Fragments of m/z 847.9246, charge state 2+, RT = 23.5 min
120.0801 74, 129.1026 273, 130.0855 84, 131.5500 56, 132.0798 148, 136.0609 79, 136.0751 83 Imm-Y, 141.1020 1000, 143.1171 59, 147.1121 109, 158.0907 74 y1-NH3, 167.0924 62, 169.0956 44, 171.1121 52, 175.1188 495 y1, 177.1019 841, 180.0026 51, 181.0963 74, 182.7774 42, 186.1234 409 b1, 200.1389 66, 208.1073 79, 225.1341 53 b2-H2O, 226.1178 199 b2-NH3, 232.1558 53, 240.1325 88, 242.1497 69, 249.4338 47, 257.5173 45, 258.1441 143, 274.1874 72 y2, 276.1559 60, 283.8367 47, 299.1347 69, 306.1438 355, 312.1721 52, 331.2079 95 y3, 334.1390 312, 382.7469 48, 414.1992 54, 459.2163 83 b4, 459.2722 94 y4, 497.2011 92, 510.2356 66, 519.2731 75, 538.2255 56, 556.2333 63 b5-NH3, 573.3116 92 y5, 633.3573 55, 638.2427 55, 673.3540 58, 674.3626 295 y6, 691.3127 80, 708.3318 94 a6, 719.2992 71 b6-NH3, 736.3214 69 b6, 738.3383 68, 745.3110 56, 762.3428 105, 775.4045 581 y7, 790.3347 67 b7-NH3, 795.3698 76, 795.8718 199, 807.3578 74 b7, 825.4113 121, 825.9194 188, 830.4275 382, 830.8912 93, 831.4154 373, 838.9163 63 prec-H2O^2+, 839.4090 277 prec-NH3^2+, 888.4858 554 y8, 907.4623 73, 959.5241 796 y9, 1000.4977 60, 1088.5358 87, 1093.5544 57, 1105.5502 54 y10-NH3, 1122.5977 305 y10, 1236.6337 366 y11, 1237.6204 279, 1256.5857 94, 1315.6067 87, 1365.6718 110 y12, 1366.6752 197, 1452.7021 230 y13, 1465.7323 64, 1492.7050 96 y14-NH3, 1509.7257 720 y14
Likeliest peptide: [+57.0215]-KGSENYALTTNQGVR (confidence 85%); another sequence or form (confidence 15%)
Bonds covered: 14 of 14; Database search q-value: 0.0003; Protein: Catalase HPII (katE, P21179); Neutral mass: 1693.835 Da; Order not shown by the fragments: none

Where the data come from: Organism(s): Escherichia coli. Protease used: trypsin. Spectra from Q Exactive, fragmentation method HCD.